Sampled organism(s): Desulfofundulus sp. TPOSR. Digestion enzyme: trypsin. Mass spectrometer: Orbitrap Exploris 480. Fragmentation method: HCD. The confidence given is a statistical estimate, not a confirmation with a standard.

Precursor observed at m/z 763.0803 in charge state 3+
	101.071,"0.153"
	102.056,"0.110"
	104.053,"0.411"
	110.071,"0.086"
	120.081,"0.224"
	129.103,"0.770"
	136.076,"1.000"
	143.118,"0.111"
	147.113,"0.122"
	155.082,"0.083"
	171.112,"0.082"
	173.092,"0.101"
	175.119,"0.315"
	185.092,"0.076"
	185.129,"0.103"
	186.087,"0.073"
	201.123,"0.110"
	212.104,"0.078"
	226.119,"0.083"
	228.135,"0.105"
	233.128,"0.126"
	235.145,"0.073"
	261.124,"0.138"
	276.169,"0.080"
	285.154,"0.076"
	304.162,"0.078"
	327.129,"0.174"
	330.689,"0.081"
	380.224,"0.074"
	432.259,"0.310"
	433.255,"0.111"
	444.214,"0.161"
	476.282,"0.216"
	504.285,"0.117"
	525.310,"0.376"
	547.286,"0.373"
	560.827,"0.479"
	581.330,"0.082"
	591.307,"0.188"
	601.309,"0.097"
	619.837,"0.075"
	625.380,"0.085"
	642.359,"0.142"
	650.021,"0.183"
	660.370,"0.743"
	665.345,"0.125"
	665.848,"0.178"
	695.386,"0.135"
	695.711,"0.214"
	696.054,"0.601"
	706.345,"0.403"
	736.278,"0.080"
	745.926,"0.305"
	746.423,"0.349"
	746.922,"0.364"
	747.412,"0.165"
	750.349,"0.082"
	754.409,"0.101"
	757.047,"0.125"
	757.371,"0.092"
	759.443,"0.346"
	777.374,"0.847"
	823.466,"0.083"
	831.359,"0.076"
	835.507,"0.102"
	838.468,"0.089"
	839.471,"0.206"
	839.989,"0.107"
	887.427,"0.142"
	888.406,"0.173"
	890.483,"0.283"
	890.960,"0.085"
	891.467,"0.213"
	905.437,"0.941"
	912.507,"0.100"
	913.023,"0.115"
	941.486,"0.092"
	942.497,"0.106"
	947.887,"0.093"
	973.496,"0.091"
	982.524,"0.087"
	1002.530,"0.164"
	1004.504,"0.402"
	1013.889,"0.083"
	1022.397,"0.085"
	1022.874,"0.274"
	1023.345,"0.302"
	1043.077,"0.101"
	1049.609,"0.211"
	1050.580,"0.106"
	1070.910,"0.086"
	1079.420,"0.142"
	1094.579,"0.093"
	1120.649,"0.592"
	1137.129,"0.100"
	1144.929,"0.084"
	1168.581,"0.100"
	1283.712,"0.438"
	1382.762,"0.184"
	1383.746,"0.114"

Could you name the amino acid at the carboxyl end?
Arginine (R).

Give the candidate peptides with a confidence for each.
1. VGQAIRPLVDAYVQADDTVTR (very strong, 99%)

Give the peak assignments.
175.12 is y_1 | 276.17 is y_2 | 476.28 is y_4 | 591.31 is y_5 | 706.35 is y_6 | 777.37 is y_7 | 905.44 is y_8 | 1004.50 is y_9 | 1094.58 is y_20 2+ | 285.15 is b_3 | 625.38 is b_6 | 835.51 is b_8 | 1049.61 is b_10 | 525.31 is b_10 2+ | 1120.65 is b_11 | 560.83 is b_11 2+ | 1283.71 is b_12 | 642.36 is b_12 2+ | 887.43 is y_8-H2O | 888.41 is y_8-NH3 | 444.21 is y_8-H2O 2+ | 746.92 is b_14-H2O 2+ | 747.41 is b_14-NH3 2+ | 129.10 is a_2 | 185.13 is int AI | 186.09 is int GQ | 201.12 is int TV | 228.14 is int VQ | 101.07 is imm Q | 136.08 is imm Y